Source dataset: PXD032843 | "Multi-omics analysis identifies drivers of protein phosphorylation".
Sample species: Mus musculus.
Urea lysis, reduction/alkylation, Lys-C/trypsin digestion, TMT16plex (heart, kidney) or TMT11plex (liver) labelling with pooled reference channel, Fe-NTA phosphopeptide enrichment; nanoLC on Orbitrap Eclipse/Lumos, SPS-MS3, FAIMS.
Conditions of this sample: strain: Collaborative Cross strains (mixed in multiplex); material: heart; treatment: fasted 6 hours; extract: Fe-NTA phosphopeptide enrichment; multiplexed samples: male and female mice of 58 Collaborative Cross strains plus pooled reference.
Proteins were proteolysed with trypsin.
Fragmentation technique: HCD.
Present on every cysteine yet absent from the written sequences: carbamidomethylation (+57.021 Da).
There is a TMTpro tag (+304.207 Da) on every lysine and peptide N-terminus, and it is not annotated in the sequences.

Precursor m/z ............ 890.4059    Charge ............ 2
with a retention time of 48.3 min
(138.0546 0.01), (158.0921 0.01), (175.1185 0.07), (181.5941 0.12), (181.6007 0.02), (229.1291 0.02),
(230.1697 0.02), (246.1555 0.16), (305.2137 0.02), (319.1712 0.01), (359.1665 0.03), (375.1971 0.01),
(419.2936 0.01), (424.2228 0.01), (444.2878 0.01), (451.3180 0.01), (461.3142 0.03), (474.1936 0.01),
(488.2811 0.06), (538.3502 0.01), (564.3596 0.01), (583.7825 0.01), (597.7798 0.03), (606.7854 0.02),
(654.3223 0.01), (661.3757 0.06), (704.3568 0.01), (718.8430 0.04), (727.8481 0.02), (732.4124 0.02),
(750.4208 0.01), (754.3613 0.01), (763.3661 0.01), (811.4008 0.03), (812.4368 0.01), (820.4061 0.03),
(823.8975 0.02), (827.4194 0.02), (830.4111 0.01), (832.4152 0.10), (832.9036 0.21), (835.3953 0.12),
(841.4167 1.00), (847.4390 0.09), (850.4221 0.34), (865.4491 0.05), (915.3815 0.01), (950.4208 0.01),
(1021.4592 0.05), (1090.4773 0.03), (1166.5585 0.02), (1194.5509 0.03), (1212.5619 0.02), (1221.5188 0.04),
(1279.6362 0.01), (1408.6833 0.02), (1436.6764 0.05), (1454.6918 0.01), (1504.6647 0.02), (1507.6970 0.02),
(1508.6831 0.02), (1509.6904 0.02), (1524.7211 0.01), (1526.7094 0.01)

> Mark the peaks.
841.42 -> parent-H3PO4 2+; 246.16 -> y_2; 835.40 -> y_7; 847.44 -> b_5-H3PO4; 175.12 -> y_1; 488.28 -> y_4; 661.38 -> b_3-H3PO4; 1436.68 -> b_10-H3PO4; 1021.46 -> y_9; 1221.52 -> y_11-H3PO4; 718.84 -> b_10-H3PO4 2+; 1194.55 -> b_8-H3PO4; 461.31 -> b_1; 1090.48 -> y_10-H3PO4; 597.78 -> b_8-H3PO4 2+; 305.21 -> intact tag; 229.13 -> y_2-NH3; 732.41 -> b_4-H3PO4; 754.36 -> b_11-H3PO4 2+; 704.36 -> y_6; 654.32 -> b_9-H3PO4 2+; 158.09 -> y_1-NH3; 950.42 -> y_8; 375.20 -> y_3; 564.36 -> a_2

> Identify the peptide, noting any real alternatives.
RMS(ph)ADMSEIEAR
Confidence: near certain, 99%
Competing matches: none found